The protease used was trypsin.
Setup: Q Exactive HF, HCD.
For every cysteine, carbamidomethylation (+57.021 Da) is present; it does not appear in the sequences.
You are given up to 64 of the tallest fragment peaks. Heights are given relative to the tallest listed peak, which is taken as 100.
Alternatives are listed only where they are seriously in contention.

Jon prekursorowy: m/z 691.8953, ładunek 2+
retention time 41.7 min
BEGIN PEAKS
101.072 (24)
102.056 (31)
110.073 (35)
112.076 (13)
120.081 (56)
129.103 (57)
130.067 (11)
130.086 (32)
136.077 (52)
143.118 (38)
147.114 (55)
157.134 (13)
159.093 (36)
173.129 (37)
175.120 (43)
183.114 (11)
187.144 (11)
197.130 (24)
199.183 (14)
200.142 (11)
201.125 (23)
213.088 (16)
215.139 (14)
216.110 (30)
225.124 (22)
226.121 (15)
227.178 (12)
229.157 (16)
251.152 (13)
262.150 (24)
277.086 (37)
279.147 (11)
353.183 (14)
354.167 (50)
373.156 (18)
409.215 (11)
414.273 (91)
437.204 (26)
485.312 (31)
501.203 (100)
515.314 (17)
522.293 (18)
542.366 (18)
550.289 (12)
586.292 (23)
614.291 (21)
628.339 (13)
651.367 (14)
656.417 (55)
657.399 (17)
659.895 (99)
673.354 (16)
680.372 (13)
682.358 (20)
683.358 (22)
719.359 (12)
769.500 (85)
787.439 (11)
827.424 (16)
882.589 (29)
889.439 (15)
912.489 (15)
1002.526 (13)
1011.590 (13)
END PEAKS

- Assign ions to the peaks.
  147.114 is y(1) | 414.273 is y(4) | 542.366 is y(5) | 656.417 is y(6) | 769.500 is y(7) | 882.589 is y(8) | 515.314 is y(9)^2 | 225.124 is b(2) | 354.167 is b(3) | 501.203 is b(4) | 614.291 is b(5) | 129.103 is y(1)-H2O | 130.086 is y(1)-NH3 | 437.204 is b(4)-CH4SO | 550.289 is b(5)-CH4SO | 197.130 is a(2) | 586.292 is a(5) | 659.895 is parent-CH4SO^2 | 101.072 is imm(Q) | 102.056 is imm(E)

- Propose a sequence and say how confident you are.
  (-17.03)-QLEM(+15.99)ILNKPGLK (confidence 0.99)

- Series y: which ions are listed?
  y1, y4, y5, y6, y7, y8 and y9.